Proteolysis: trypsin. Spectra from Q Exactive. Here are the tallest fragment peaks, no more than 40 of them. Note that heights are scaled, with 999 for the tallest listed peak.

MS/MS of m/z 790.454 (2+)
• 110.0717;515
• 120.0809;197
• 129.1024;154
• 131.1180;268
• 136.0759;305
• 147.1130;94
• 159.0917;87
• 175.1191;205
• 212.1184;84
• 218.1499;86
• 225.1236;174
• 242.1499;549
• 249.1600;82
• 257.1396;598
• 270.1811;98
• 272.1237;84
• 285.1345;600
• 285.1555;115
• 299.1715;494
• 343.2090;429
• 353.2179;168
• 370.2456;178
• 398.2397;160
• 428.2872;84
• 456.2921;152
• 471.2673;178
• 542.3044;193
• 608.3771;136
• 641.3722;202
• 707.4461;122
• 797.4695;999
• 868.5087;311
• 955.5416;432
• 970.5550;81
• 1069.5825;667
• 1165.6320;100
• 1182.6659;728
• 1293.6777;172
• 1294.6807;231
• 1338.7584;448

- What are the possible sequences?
  #1 LQGVLNSAPLMLPAR	99%

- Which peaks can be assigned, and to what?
  175.12  y1
225.12  b2-NH3
242.15  b2
270.18  internal GVL
285.16  internal QGV
299.17  b3
343.21  y3
370.25  a4
398.24  b4
456.29  y4
641.37  y12++
797.47  y7
868.51  y8
955.54  y9
1069.58  y10
1165.63  y11-NH3
1182.67  y11
1338.76  y13

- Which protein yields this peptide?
  NAD(P) transhydrogenase, mitochondrial (nnt, A0A8P4GE10), residues 764 to 778.

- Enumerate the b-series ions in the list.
  b2, b3 and b4.